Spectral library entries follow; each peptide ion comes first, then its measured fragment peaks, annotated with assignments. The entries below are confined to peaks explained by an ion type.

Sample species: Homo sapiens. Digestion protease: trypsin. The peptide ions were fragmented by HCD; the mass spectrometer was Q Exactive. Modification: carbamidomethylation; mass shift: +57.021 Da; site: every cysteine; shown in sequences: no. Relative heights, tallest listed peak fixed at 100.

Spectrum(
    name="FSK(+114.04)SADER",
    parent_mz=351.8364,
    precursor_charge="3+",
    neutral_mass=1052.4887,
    mz=np.array([112.088, 120.081, 158.093, 175.119, 207.113, 217.097, 235.108, 286.152, 287.135, 304.162, 419.189, 490.227, 559.248, 577.259]),
    intensity=np.array([1.35, 100.00, 2.07, 14.79, 9.14, 1.05, 3.45, 3.02, 1.80, 52.25, 12.51, 7.37, 3.02, 29.66]),
    label=["R-NH3 immonium", "F immonium", "y1-NH3", "y1", "a2", "b2-H2O", "b2", "y2-H2O", "y2-NH3", "y2", "y3", "y4", "y5-H2O", "y5"]
)
Posterior probability: 99%

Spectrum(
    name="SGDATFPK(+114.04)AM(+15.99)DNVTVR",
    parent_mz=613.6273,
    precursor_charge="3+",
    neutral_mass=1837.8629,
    mz=np.array([117.066, 120.081, 145.061, 155.082, 159.077, 173.092, 175.119, 187.072, 201.124, 242.077, 244.094, 260.088, 270.109, 274.188, 288.119, 303.130, 312.203, 313.114, 314.183, 331.126, 340.199, 375.236, 411.236, 414.163, 432.173, 474.306, 487.268, 550.297, 561.231, 582.296, 588.348, 598.825, 621.818, 630.824, 672.360, 672.861, 673.301, 703.376, 704.356, 786.415, 850.411, 857.451, 921.449, 1099.589, 1196.640, 1260.636]),
    intensity=np.array([18.64, 29.10, 47.66, 4.30, 15.47, 5.63, 27.34, 11.69, 7.23, 6.82, 4.26, 79.35, 11.87, 5.55, 5.97, 5.91, 6.59, 5.41, 4.03, 8.59, 18.66, 27.37, 12.06, 13.37, 7.90, 11.47, 6.94, 6.44, 9.28, 8.95, 24.43, 100.00, 5.79, 99.76, 8.72, 9.15, 3.81, 17.22, 15.83, 11.40, 11.39, 25.46, 19.58, 5.24, 6.90, 6.45]),
    label=["a2", "F immonium", "b2", "AT-H2O internal", "DA-CO internal", "AT internal", "y1", "DA internal", "VT internal", "b3-H2O", "GDA internal", "b3", "DAT-H2O internal", "y2", "DAT internal", "a4", "PK(+114.04)-CO internal", "b4-H2O", "K(+114.04)A internal", "b4", "PK(+114.04) internal", "y3", "PK(+114.04)A internal", "b5-H2O", "b5", "y4", "FPK(+114.04) internal", "y9-CH4SO++", "b6-H2O", "y9++", "y5", "y10-CH4SO++", "y10-H2O++", "y10++", "y11-CH4SO++", "y11-CH4SO++ isotope", "PK(+114.04)AM(+15.99)D internal", "y6", "y11++", "y7-CH4SO", "y7", "y8-CH4SO", "y8", "y9-CH4SO", "y10-CH4SO", "y10"]
)
Posterior probability: 99%

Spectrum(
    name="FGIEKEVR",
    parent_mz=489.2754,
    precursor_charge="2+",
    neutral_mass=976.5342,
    mz=np.array([102.056, 112.088, 120.081, 143.118, 158.093, 171.113, 175.119, 177.103, 205.097, 215.140, 240.135, 243.134, 258.146, 266.166, 274.188, 318.182, 321.683, 330.688, 387.231, 403.231, 415.741, 531.327, 642.357, 643.345, 660.370, 686.349, 704.362, 773.453, 813.454, 830.477]),
    intensity=np.array([8.24, 4.02, 100.00, 33.96, 5.18, 13.53, 41.28, 11.36, 22.91, 8.24, 10.56, 10.82, 4.70, 3.47, 50.93, 5.84, 13.40, 6.73, 19.06, 19.51, 63.04, 42.53, 7.61, 4.61, 64.70, 3.28, 3.23, 11.46, 4.03, 21.62]),
    label=["E immonium", "R-NH3 immonium", "F immonium", "GI-CO internal", "y1-NH3", "GI internal", "y1", "a2", "b2", "IE-CO internal", "EK-H2O internal", "IE internal", "EK internal", "y4++", "y2", "b3", "y5-H2O++", "y5++", "y6++", "y3", "y7++", "y4", "y5-H2O", "y5-NH3", "y5", "b6-H2O", "b6", "y6", "y7-NH3", "y7"]
)
Posterior probability: 99%

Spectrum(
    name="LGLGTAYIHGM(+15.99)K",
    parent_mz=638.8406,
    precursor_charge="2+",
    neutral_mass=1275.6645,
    mz=np.array([110.072, 129.103, 130.087, 136.076, 143.118, 147.113, 171.113, 228.135, 266.187, 284.198, 287.172, 294.149, 329.183, 341.219, 348.192, 351.170, 424.231, 459.730, 465.247, 488.231, 497.246, 537.315, 544.784, 545.273, 573.293, 582.296, 601.315, 629.832, 658.358, 764.377, 771.418, 835.416, 872.464, 929.487, 936.463, 975.471, 993.486, 1099.590, 1163.580]),
    intensity=np.array([100.00, 86.24, 39.29, 82.00, 67.18, 60.15, 79.65, 38.06, 10.27, 15.09, 39.03, 15.49, 12.46, 10.21, 33.74, 56.00, 36.62, 12.24, 15.12, 59.38, 18.28, 18.28, 22.63, 11.21, 9.78, 14.72, 34.44, 12.84, 13.22, 42.44, 28.99, 30.68, 25.53, 49.41, 17.57, 15.54, 46.12, 16.41, 13.44]),
    label=["H immonium", "y1-H2O", "y1-NH3", "Y immonium", "a2", "y1", "b2", "GLG internal", "b3-H2O", "b3", "y3-CH4SO", "y2", "GLGT internal", "b4", "AYI internal", "y3", "y4-CH4SO", "y8-H2O++", "y9-CH4SO++", "y4", "y9++", "y5-CH4SO", "y10-H2O++", "y10-NH3++", "y11-H2O++", "y11++", "y5", "parent-H2O++", "b7-H2O", "y6", "y7-CH4SO", "y7", "y8-CH4SO", "y9-CH4SO", "y8", "y9-H2O", "y9", "y11-CH4SO", "y11"]
)
Posterior probability: 99%

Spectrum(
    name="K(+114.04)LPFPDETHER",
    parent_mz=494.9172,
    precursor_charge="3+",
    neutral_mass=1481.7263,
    mz=np.array([102.056, 110.072, 120.081, 175.119, 221.115, 271.638, 304.162, 327.154, 328.234, 339.204, 342.129, 356.230, 393.673, 433.194, 441.221, 442.200, 515.735, 542.271, 564.263, 600.351, 653.302, 671.314, 786.339, 794.418, 866.371, 883.393, 1030.462]),
    intensity=np.array([7.86, 53.02, 43.10, 25.84, 6.86, 7.42, 9.53, 4.20, 33.60, 8.60, 4.26, 25.44, 4.87, 7.77, 12.26, 77.99, 13.57, 12.65, 11.08, 4.34, 6.21, 28.71, 23.08, 5.05, 4.86, 100.00, 7.06]),
    label=["E immonium", "H immonium", "F immonium", "y1", "y3++", "y4++", "y2", "y5-H2O++", "a2", "b2-NH3", "PDE internal", "b2", "y6++", "y7-H2O++", "y3", "y7++", "y8++", "y4", "y9++", "b4", "y5-H2O", "y5", "y6", "b6-H2O", "y7-NH3", "y7", "y8"]
)
Posterior probability: 99%

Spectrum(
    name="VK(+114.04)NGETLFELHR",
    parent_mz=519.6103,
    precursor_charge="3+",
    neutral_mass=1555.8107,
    mz=np.array([102.056, 110.072, 112.088, 120.081, 158.093, 175.119, 213.135, 268.651, 301.115, 312.178, 342.214, 351.189, 372.188, 425.263, 536.295, 554.306, 642.321, 684.344, 701.375, 725.359, 743.369, 814.458, 856.453, 915.505]),
    intensity=np.array([20.78, 43.31, 5.10, 100.00, 5.51, 61.64, 6.59, 9.84, 5.27, 25.56, 5.50, 19.77, 6.20, 44.24, 8.77, 55.02, 10.22, 4.95, 90.02, 8.67, 19.32, 13.62, 6.84, 7.36]),
    label=["E immonium", "H immonium", "R-NH3 immonium", "F immonium", "y1-NH3", "y1", "y3++", "y4-H2O++", "NGE internal", "y2", "b2", "y5++", "b6++", "y3", "y4-H2O", "y4", "b5", "y5-NH3", "y5", "b6-H2O", "b6", "y6", "b7", "y7"]
)
Posterior probability: 99%